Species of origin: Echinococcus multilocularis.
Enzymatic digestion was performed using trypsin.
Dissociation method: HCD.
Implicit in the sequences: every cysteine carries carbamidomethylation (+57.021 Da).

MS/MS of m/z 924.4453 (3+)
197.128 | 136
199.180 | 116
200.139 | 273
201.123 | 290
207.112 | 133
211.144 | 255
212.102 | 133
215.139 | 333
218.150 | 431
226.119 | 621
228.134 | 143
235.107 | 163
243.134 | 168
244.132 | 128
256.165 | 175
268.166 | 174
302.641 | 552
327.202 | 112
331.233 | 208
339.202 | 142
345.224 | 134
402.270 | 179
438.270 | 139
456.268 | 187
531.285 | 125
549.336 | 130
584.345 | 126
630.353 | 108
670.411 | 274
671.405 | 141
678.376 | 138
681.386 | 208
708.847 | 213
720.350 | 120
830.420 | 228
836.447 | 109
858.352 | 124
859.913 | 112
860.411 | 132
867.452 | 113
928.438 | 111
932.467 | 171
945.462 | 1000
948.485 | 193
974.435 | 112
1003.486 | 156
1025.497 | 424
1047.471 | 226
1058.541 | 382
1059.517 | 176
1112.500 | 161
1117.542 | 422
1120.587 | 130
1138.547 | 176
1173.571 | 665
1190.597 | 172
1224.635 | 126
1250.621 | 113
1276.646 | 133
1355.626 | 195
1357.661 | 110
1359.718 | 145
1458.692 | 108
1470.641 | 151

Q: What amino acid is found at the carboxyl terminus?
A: Lysine (K).

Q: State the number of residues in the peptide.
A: The peptide is 23 residues long.

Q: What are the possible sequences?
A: RIWTLCDIDKDGCLTMDEFALAK
Posterior probability: 99%

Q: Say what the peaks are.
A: 197.128 is internal TL-H2O, 200.139 is y2-H2O, 201.123 is y2-NH3, 215.139 is internal TL, 218.150 is y2, 256.165 is internal ALA, 331.233 is y3, 402.270 is y4, 438.270 is b3-H2O, 456.268 is b3, 549.336 is y5, 670.411 is b5, 678.376 is y6, 708.847 is b11(2+), 830.420 is b6, 928.438 is b7-NH3, 945.462 is b7, 1025.497 is y9, 1047.471 is b17(2+), 1058.541 is b8, 1120.587 is y10-H2O, 1173.571 is b9, 1355.626 is y12, 1470.641 is y13